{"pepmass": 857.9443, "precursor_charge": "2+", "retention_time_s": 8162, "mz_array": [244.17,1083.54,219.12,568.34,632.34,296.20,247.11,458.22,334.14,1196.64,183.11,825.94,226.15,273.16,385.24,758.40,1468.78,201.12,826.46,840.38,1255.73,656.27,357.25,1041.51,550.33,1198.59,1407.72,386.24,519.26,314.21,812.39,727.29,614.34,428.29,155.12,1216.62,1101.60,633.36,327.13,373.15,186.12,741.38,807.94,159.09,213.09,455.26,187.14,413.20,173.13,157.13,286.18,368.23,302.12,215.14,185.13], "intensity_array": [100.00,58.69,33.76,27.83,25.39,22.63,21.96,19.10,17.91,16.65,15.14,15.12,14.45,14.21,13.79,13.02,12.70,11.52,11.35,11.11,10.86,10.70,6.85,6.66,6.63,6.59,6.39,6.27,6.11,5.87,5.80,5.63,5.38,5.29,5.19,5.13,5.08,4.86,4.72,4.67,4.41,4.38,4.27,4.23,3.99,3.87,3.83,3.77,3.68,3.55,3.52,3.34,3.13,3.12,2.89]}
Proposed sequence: M[+15.9949]VSGKLPEGWADALPK
Chance of being right: 99%
Modifications: oxidation on M1 | Molecular formula: C77H123N19O23S | Theoretical neutral mass: 1713.8760 Da | Share of listed intensity explained: 68% | Bond coverage: 7 of 15 | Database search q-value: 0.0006 | Precursor neutral mass: 1713.874 Da | Order not shown by the fragments: M1-V2, G4-K5, P7-D12, P15-K16
Peak identities: {"int(AL-CO)": 157.13, "imm W": 159.09, "b2-CH4SO": 183.11, "int(AL)": 185.13, "int(GK)": 186.12, "a2": 219.12, "y2-H2O": 226.15, "y2": 244.17, "b2": 247.11, "int(SGK)": 273.16, "b3": 334.14, "y3": 357.25, "b4-H2O": 373.15, "int(SGKL)": 386.24, "y4": 428.29, "b5-CH4SO": 455.26, "b5": 519.26, "b6-CH4SO": 568.34, "b6-H2O": 614.34, "b6": 632.34, "int(PEGWAD)": 656.27, "parent-CH4SO^2+": 825.94, "y10": 1083.54, "y11": 1196.64, "b14-CH4SO": 1407.72, "y14": 1468.78}

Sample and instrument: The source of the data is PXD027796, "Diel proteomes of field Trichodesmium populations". Digestion: trypsin. These spectra were measured on Q Exactive HF.